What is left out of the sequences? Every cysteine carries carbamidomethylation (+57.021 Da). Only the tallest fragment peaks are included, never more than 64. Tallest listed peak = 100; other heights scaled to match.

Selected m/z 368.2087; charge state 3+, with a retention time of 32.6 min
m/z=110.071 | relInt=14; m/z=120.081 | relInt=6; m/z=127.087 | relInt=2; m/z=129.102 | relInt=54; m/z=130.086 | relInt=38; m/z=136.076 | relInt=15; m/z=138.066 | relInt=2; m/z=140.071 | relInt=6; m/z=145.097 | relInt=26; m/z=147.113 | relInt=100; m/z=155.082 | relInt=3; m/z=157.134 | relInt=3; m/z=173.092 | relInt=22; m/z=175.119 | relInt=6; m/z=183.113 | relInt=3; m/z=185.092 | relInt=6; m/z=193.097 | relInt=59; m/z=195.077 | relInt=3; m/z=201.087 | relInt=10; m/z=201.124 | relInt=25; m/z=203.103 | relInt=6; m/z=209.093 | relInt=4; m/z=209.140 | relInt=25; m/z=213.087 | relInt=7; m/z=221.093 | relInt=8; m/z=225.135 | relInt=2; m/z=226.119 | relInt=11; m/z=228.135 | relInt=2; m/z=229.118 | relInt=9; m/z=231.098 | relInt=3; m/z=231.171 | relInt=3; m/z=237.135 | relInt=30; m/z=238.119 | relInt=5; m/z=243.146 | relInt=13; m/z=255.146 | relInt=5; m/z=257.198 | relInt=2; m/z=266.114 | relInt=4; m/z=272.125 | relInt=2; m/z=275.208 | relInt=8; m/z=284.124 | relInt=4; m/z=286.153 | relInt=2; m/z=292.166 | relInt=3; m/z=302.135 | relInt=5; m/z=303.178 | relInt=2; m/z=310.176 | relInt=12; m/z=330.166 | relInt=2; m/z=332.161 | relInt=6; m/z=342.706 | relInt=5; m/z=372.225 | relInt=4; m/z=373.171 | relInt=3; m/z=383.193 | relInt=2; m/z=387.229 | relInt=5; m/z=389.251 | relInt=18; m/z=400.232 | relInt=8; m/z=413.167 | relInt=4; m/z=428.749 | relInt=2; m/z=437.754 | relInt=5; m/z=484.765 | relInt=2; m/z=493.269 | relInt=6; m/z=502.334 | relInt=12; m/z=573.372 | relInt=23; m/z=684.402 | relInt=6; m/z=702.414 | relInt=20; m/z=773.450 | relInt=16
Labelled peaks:
147.113 → y1
275.208 → y2
389.251 → y3
502.334 → y4
573.372 → y5
702.414 → y6
773.450 → y7
387.229 → y7(2+)
437.754 → y8(2+)
229.118 → b2
330.166 → b3
129.102 → y1-18
130.086 → y1-17
257.198 → y2-18
372.225 → y3-17
684.402 → y6-18
342.706 → y6-18(2+)
428.749 → y8-18(2+)
493.269 → y9-18(2+)
383.193 → b4-18
201.124 → a2
145.097 → int(TA-28)
155.082 → int(TA-18)
173.092 → int(TA)
201.087 → int(AE)
203.103 → int(ET-28)
213.087 → int(ET-18)
228.135 → int(IN)
231.098 → int(ET)
243.146 → int(NK)
272.125 → int(AEA)
284.124 → int(ETA-18)
302.135 → int(ETA)
373.171 → int(TAEA)
What it could be: {"VETAEAINKK": 0.99}
Mods: none
Chemical formula: C47H83N13O17
Backbone bonds with an ion: 8 of 9
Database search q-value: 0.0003
Order taken from the database: V1-E2

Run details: Digestion: trypsin. MS2 spectra: HCD, acquired on Orbitrap Exploris 480.